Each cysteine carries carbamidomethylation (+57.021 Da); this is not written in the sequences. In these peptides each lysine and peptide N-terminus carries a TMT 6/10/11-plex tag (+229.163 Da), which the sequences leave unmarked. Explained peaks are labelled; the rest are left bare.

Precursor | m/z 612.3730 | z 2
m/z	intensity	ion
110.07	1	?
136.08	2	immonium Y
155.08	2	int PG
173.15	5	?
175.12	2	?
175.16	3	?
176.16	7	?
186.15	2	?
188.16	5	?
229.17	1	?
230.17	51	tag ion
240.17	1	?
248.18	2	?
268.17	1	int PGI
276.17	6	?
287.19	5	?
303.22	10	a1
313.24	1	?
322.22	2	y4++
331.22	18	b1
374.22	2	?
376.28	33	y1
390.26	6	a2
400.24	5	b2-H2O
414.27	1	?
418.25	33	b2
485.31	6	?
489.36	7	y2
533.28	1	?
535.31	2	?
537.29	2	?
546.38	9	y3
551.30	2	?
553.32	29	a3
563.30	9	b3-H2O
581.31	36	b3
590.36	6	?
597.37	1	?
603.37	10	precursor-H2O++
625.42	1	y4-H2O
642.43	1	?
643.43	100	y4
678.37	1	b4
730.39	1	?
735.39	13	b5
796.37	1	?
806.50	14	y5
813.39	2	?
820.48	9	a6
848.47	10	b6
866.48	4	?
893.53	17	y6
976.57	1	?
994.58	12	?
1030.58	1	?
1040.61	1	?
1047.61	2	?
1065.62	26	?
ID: TSYPGIK (99%)
Chemical formula: C51[13C]8H96N10[15N]2O15
Mass error: -1.0 ppm
Cleavages seen: 6 of 6
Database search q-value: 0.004
Protein: Peptide methionine sulfoxide reductase MsrA 2 (msrA2, P65445)
Residues: 21-27
Organism: Staphylococcus aureus
Observed mass: 1222.731 Da

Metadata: Species sampled: Staphylococcus aureus. Peptides were generated by digestion with trypsin. Mass spectrometer: Q Exactive.